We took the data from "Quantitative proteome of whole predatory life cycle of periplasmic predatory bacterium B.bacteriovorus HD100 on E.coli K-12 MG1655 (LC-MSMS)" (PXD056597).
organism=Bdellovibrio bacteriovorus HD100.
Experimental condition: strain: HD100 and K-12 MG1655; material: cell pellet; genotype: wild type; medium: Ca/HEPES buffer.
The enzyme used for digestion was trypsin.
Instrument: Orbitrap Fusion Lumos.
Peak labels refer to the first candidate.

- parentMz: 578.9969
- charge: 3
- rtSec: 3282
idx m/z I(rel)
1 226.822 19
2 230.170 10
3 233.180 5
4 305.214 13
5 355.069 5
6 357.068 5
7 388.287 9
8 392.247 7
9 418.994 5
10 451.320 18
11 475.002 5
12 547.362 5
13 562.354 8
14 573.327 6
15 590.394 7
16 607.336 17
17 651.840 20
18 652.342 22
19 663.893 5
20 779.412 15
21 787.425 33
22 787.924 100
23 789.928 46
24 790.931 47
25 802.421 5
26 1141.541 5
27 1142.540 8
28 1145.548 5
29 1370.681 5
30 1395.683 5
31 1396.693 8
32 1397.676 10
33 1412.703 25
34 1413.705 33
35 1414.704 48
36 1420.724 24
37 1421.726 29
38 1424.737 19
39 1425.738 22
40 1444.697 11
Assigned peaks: 451.32 is y1, 392.25 is b1, 607.34 is b3, 590.39 is y2-NH3, 573.33 is precursor-NH3^3, 305.21 is intact tag
Peptide call: [TMTpro]-STNWSTFRK[TMTpro]
Assignment confidence: 0.90
Mods: a TMTpro tag on the N-terminus and a TMTpro tag on K9
Error: -1.2 ppm
Bond coverage: 3 of 8
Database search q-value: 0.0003
Source protein: Fibronectin type-III domain-containing protein (Bd3610, Q6MHD9)
Position in protein: 136-144
Organism: Bdellovibrio bacteriovorus
Order not fixed by the main ion series: T2-N3, W4-R8